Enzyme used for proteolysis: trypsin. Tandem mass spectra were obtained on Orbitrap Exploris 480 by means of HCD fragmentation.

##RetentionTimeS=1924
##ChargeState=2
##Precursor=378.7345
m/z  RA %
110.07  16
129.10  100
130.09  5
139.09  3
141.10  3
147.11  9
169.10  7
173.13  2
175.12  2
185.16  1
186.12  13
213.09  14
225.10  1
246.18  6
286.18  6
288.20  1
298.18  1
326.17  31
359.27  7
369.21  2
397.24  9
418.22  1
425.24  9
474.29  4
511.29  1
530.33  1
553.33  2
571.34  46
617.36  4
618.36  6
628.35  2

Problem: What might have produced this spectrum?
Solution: GKPDLVK (very strong)

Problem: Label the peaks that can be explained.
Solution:
y(1)-18: 129.10
y(5): 571.34
int PDL: 326.17
b(2): 186.12
int PDLV: 425.24
y(1): 147.11
y(3): 359.27
b(2)-17: 169.10
y(5)^2+: 286.18
y(2): 246.18
y(1)-17: 130.09
y(4): 474.29
y(5)-18: 553.33
b(5): 511.29

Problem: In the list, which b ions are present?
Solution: b2 and b5.

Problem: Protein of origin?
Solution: Thioredoxin (trxA, A0A857DJF5), residues 97 to 103.

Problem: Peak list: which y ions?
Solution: y1, y2, y3, y4 and y5.